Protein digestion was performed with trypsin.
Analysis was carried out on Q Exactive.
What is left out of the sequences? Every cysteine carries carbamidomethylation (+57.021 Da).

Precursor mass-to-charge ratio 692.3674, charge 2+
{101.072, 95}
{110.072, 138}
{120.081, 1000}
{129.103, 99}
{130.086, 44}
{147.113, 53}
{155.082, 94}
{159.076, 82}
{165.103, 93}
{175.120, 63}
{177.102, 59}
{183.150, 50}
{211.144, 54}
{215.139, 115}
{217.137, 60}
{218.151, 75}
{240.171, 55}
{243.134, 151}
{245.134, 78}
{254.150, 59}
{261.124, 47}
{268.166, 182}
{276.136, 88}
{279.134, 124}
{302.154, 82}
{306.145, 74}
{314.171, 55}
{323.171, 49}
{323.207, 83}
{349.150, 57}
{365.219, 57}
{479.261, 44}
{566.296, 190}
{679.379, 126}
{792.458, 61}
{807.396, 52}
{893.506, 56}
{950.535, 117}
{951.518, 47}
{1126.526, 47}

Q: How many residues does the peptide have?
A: 13 residues.

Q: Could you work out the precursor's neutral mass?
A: Using (m/z − 1.00728) × 2, the mass is 1382.720 Da.

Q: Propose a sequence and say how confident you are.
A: TGFQGTIISNFAK
Conf.: 99%

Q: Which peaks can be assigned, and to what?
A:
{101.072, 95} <immonium Q>
{110.072, 138} <unassigned>
{120.081, 1000} <immonium F>
{129.103, 99} <y1-H2O>
{130.086, 44} <y1-NH3>
{147.113, 53} <y1>
{155.082, 94} <unassigned>
{159.076, 82} <b2>
{165.103, 93} <unassigned>
{175.120, 63} <unassigned>
{177.102, 59} <unassigned>
{183.150, 50} <unassigned>
{211.144, 54} <unassigned>
{215.139, 115} <internal TI>
{217.137, 60} <unassigned>
{218.151, 75} <y2>
{240.171, 55} <unassigned>
{243.134, 151} <unassigned>
{245.134, 78} <unassigned>
{254.150, 59} <unassigned>
{261.124, 47} <unassigned>
{268.166, 182} <unassigned>
{276.136, 88} <internal FQ>
{279.134, 124} <unassigned>
{302.154, 82} <unassigned>
{306.145, 74} <b3>
{314.171, 55} <unassigned>
{323.171, 49} <unassigned>
{323.207, 83} <unassigned>
{349.150, 57} <internal SNF>
{365.219, 57} <y3>
{479.261, 44} <y4>
{566.296, 190} <y5>
{679.379, 126} <y6>
{792.458, 61} <y7>
{807.396, 52} <unassigned>
{893.506, 56} <y8>
{950.535, 117} <y9>
{951.518, 47} <unassigned>
{1126.526, 47} <unassigned>

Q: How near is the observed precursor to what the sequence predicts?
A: With a calculated m/z of 692.3670, the error comes to +0.6 ppm.

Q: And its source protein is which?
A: NAD dependent epimerase/dehydratase (NCU07468, Q7SD38), residues 277 to 289.

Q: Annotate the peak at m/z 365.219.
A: The annotation at m/z 365.219 is y3, which stands for the last 3 residues (FAK), charge 1+.